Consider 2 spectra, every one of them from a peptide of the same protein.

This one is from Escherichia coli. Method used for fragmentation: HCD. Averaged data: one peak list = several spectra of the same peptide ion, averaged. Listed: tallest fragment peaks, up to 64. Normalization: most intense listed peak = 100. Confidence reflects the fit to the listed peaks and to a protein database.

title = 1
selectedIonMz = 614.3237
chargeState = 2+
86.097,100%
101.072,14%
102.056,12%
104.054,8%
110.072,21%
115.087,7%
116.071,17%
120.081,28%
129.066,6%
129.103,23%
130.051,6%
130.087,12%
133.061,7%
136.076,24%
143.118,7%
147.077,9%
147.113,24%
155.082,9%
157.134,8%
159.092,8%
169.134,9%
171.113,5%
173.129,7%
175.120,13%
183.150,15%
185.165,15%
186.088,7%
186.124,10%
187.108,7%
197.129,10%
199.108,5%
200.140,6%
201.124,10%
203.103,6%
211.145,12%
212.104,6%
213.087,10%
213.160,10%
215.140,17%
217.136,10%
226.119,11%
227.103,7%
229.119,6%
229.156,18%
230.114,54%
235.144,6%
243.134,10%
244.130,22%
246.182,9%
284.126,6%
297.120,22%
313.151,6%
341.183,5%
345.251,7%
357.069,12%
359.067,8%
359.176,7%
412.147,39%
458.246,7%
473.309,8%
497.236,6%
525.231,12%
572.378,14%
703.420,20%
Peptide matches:
- Q[Gln->pyro-Glu]GQDLMVQVVK: near certain, 99%
Assigned peaks:
147.113 → y1
246.182 → y2
345.251 → y3
473.309 → y4
572.378 → y5
703.420 → y6
297.120 → b3
412.147 → b4
525.231 → b5
129.103 → y1-H2O
130.087 → y1-NH3
229.156 → y2-NH3
497.236 → a5
359.176 → internal-MVQ
458.246 → internal-MVQV
86.097 → imm. L/I
101.072 → imm. Q
104.054 → imm. M

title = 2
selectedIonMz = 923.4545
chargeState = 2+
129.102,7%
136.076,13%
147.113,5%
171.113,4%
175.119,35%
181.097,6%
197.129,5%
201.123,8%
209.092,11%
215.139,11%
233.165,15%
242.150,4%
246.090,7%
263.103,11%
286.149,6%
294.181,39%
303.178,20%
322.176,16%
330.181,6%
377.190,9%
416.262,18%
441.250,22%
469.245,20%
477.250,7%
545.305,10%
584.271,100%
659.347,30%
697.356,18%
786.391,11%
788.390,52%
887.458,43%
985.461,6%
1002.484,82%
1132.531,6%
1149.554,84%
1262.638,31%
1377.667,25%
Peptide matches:
- Q[Gln->pyro-Glu]PIFDLFDVENEIQR: near certain, 99%
Assigned peaks:
175.119 → y1
303.178 → y2
416.262 → y3
545.305 → y4
659.347 → y5
788.390 → y6
887.458 → y7
1002.484 → y8
1149.554 → y9
1262.638 → y10
1377.667 → y11
209.092 → b2
322.176 → b3
469.245 → b4
584.271 → b5
697.356 → b6
286.149 → y2-NH3
985.461 → y8-NH3
1132.531 → y9-NH3
181.097 → a2
294.181 → a3
441.250 → a4
242.150 → internal-IQ
263.103 → internal-FD

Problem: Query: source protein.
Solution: Ribonuclease G (rng, P0A9J0).

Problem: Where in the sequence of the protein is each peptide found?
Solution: QGQDLMVQVVK (99-109), QPIFDLFDVENEIQR (264-278).

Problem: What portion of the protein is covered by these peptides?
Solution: Coverage: 26 of 489 residues, 5%.